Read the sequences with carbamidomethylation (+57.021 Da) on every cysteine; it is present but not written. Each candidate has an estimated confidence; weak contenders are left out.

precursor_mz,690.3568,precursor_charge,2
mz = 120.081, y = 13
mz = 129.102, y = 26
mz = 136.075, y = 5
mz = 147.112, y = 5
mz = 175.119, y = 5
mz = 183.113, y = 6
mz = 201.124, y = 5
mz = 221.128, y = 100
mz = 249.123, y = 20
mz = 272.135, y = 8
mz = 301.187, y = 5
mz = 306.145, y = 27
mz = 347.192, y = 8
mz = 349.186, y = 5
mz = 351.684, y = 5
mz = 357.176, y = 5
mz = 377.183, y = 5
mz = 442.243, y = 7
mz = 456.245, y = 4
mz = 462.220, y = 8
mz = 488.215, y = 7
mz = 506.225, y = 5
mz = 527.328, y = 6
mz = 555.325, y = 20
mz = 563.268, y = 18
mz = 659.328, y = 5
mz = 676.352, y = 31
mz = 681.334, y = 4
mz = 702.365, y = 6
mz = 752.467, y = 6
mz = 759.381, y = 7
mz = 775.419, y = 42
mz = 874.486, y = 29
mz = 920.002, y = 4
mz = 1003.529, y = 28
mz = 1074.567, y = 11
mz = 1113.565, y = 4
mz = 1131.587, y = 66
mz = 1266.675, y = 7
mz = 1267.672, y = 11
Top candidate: TFGAEVVLTDAEK (0.99)
Modified residues: none; Elemental formula: C61H98N14O22; Theoretical neutral mass: 1378.6980 Da; Precursor mass error: +0.8 ppm; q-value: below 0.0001; Taxon: Pisum sativum; Neutral mass: 1378.699 Da; Order taken from the database: T1-F2, A11-E12
Ions assigned: F immonium (120.081), y1-H2O (129.102), y1 (147.112), a2 (221.128), b2 (249.123), b3 (306.145), y3 (347.192), a4 (349.186), internal GAEV (357.176), b4 (377.183), y4 (462.220), b5-H2O (488.215), b5 (506.225), y5 (563.268), y6-NH3 (659.328), y6 (676.352), y7 (775.419), y8 (874.486), y9 (1003.529), y10 (1074.567), y11 (1131.587)

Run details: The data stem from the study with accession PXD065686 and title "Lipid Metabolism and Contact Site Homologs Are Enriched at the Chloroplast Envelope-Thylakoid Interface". Sample from Lathyrus oleraceus. Conditions of this sample: material: chloroplast membrane fraction; extract: sucrose gradient membrane fraction, in-gel tryptic digest. Enzymatic digestion was performed using trypsin. Instrument: Orbitrap Eclipse.